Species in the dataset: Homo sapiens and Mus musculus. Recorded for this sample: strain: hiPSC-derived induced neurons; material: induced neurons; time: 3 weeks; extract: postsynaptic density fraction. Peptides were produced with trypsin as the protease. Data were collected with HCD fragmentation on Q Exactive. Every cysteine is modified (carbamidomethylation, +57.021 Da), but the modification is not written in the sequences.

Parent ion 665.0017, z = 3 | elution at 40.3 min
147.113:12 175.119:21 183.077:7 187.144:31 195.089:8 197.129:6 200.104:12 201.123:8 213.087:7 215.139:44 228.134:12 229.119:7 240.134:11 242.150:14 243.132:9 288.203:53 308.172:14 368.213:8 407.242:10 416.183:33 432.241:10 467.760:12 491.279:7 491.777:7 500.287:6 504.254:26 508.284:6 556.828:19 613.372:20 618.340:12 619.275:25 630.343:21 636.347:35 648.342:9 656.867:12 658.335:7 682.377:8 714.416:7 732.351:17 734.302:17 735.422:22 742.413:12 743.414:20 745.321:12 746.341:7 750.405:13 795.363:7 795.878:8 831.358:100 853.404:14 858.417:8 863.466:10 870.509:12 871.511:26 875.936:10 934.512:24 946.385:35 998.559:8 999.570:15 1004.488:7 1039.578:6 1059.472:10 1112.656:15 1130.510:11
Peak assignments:
175.119	y1
195.089	b2
200.104	internal QA
201.123	internal VT
213.087	internal DP
228.134	internal QV
229.119	internal ID
308.172	b3
368.213	b7^2
407.242	b4
416.183	y8^2
432.241	b8^2
467.760	b9^2
504.254	y5
508.284	b5
618.340	b6-H2O
619.275	y6
630.343	b12^2
636.347	b6
734.302	y7
735.422	b7
831.358	y8
863.466	b8
934.512	b9
946.385	y9
1059.472	y10
1130.510	y11
Best candidate: GHLVTQVQAIDPDDGANSR 0.65 / GHLVTQVQALDPDDGANSR 0.25